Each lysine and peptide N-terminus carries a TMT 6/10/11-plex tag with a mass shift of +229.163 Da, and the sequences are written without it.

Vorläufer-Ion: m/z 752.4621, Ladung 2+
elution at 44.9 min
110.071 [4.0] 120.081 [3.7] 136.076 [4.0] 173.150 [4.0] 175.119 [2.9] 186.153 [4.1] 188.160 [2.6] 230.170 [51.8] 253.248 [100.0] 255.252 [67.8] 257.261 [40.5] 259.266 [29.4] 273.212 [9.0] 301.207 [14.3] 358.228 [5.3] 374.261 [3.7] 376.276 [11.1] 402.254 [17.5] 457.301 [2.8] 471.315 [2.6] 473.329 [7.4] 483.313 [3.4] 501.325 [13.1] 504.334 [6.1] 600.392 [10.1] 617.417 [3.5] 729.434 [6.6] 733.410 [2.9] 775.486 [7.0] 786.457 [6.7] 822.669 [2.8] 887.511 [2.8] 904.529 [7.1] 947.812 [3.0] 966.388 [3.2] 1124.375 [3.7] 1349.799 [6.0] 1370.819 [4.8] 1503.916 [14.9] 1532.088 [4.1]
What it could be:
1) ATVVEGTIQK	0.99
Molecular formula: C61[13C]8H120N14[15N]2O20
Monoisotopic mass: 1502.9074 Da
Explained intensity: 39%
Backbone bonds with an ion: 9 of 9
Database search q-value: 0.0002
Taxon: Pisum sativum
Precursor neutral mass: 1502.910 Da
Annotated peaks: 376.276 y1 +K | 504.334 y2 +Q | 617.417 y3 +I | 775.486 y5 +GT | 904.529 y6 +E | 301.207 b1 +A | 402.254 b2 +T | 501.325 b3 +V | 600.392 b4 +V | 729.434 b5 +E | 786.457 b6 +G | 887.511 b7 +T | 483.313 b3-H2O | 273.212 a1 | 374.261 a2 | 473.329 a3 | 1503.916 prec | 230.170 tag ion

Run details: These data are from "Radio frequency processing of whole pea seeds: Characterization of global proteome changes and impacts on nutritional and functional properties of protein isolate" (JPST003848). Organism of origin: Lathyrus oleraceus subsp. oleraceus. Sample conditions: material: seed protein isolate. Proteins were digested with trypsin. Measurements were performed with Q Exactive as the instrument.